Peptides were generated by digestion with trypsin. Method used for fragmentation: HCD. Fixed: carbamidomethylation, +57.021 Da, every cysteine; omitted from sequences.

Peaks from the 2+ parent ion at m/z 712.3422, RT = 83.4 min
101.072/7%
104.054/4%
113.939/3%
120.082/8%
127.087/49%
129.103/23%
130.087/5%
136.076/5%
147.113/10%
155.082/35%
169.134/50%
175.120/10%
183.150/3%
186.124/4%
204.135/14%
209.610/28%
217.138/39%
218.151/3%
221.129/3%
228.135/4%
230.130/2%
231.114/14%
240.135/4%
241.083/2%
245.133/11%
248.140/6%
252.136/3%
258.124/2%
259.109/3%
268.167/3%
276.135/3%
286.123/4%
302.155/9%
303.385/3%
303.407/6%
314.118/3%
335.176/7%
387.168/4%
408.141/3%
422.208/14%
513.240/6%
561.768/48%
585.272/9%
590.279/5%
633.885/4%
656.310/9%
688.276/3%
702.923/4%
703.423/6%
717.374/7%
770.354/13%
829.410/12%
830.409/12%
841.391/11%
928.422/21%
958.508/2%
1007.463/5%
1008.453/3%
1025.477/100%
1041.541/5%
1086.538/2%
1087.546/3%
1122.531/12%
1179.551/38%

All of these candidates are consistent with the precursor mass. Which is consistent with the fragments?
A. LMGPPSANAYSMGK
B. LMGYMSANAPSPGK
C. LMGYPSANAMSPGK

Choose A, LMGPPSANAYSMGK.

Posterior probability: 99%
Peak annotations: 104.054 immonium M; 127.087 GP-CO internal; 129.103 y1-H2O; 130.087 y1-NH3; 136.076 immonium Y; 147.113 y1; 155.082 GP internal; 186.124 y2-H2O; 204.135 y2; 217.138 a2; 245.133 b2; 252.136 GPP internal; 286.123 MGP internal; 302.155 b3; 335.176 y3; 422.208 y4; 513.240 y10++; 561.768 y11++; 585.272 y5; 590.279 y12++; 656.310 y6; 770.354 y7; 841.391 y8; 928.422 y9; 1007.463 y10-H2O; 1008.453 y10-NH3; 1025.477 y10; 1122.531 y11; 1179.551 y12